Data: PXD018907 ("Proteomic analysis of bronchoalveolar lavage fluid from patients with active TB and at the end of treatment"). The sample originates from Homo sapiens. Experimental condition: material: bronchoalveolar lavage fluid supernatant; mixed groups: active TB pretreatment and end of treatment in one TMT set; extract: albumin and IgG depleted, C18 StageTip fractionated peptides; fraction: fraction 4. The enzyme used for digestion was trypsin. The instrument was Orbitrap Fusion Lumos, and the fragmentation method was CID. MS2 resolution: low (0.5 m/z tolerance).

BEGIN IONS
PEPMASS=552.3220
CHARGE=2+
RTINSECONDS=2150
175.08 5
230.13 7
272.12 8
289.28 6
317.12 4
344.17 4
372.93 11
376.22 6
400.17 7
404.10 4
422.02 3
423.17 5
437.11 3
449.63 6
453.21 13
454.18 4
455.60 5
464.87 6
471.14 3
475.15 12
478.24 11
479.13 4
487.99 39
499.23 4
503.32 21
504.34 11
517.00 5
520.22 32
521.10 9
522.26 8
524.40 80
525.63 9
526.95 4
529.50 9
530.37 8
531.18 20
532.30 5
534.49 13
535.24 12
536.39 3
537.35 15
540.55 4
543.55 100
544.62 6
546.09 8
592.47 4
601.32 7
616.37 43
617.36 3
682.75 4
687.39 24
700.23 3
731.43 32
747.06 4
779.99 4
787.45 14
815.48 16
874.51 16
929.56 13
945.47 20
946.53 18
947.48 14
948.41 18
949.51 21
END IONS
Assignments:
m/z 175.08: y(1)
m/z 601.32: y(5)
m/z 787.45: y(7)
m/z 317.12: b(1)
m/z 404.10: b(2)
m/z 503.32: b(3)
m/z 616.37: b(4)
m/z 687.39: b(5)
m/z 815.48: b(6)
m/z 929.56: b(7)
m/z 272.12: y(2)-NH3
m/z 400.17: y(3)-NH3
m/z 471.14: y(4)-NH3
m/z 376.22: a(2)
m/z 543.55: p-H2O++
m/z 617.36: b(4) M+1
Candidates:
#1 (+229.16)-SSVLAQNR: almost certain, 99%
Theoretical neutral mass: 1102.6298 Da
Error: -0.3 ppm
Intensity explained: 33%
Bond coverage: 7 of 7
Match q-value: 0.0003
Protein's organism: Homo sapiens
Termini: one end was not made by the enzyme
Order not shown by the fragments: none